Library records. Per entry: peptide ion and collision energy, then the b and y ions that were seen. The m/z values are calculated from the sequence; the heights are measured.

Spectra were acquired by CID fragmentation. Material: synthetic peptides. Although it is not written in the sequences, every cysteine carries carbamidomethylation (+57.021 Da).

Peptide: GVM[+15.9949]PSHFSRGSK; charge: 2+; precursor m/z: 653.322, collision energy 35
234.145; 11 (y2)
291.166; 65 (y3)
304.133; 207 (b3)
313.142; 1 (b6^2+)
341.188; 2 (y6^2+)
401.185; 5 (b4)
409.717; 57 (y7^2+)
447.267; 38 (y4)
453.233; 25 (y8^2+)
488.217; 13 (b5)
501.759; 516 (y9^2+)
508.243; 38 (b9^2+)
534.299; 274 (y5)
536.753; 8 (b10^2+)
575.277; 1000 (y10^2+)
580.269; 241 (b11^2+)
624.811; 4 (y11^2+)
625.276; 169 (b6)
681.368; 209 (y6)
772.345; 77 (b7)
818.427; 102 (y7)
859.377; 28 (b8)
905.459; 66 (y8)
1002.512; 992 (y9)
1015.478; 30 (b9)
1072.499; 16 (b10)
1149.547; 17 (y10)
1159.531; 68 (b11)

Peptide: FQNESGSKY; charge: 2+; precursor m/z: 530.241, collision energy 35
182.081; 86 (y1)
271.134; 1 (y5^2+)
276.134; 404 (b2)
310.176; 69 (y2)
335.656; 1 (y6^2+)
390.177; 49 (b3)
392.677; 3 (y7^2+)
397.208; 36 (y3)
439.704; 69 (b8^2+)
454.230; 117 (y4)
456.707; 68 (y8^2+)
519.220; 110 (b4)
541.262; 197 (y5)
606.252; 39 (b5)
663.273; 27 (b6)
670.304; 115 (y6)
750.305; 78 (b7)
784.347; 1000 (y7)
878.400; 160 (b8)
912.406; 34 (y8)

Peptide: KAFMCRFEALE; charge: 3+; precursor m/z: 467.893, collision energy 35
148.060; 101 (y1)
200.139; 1 (b2)
261.145; 27 (y2)
319.643; 1 (b5^2+)
332.182; 12 (y3)
347.208; 1 (b3)
382.701; 1 (y6^2+)
397.694; 7 (b6^2+)
461.224; 1 (y4)
471.228; 1 (b7^2+)
478.248; 1 (b4)
528.236; 2 (y8^2+)
535.749; 46 (b8^2+)
571.268; 236 (b9^2+)
601.770; 1 (y9^2+)
608.293; 3 (y5)
627.810; 1000 (b10^2+)
637.289; 4 (y10^2+)
638.279; 1 (b5)
764.394; 1 (y6)
794.380; 1 (b6)
1055.465; 1 (y8)
1070.491; 1 (b8)
1202.533; 1 (y9)
1273.570; 1 (y10)

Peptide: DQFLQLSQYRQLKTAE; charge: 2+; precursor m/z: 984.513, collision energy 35
320.145; 12 (y3)
391.161; 216 (b3)
448.240; 159 (y4)
504.245; 93 (b4)
561.324; 53 (y5)
612.323; 13 (y10^2+)
632.304; 72 (b5)
640.325; 62 (b10^2+)
668.865; 9 (y11^2+)
689.383; 129 (y6)
704.354; 94 (b11^2+)
732.894; 73 (y12^2+)
745.388; 183 (b6)
760.896; 268 (b12^2+)
789.436; 162 (y13^2+)
824.944; 92 (b13^2+)
832.420; 73 (b7)
845.484; 305 (y7)
862.970; 160 (y14^2+)
875.468; 1000 (b14^2+)
910.986; 740 (b15^2+)
926.999; 960 (y15^2+)
960.479; 38 (b8)
1008.547; 263 (y8)
1123.542; 72 (b9)
1136.606; 152 (y9)
1223.638; 548 (y10)
1279.643; 196 (b10)
1336.722; 327 (y11)
1407.702; 194 (b11)
1464.781; 205 (y12)
1520.786; 580 (b12)
1577.865; 66 (y13)
1648.881; 96 (b13)
1724.933; 20 (y14)
1820.965; 1 (b15)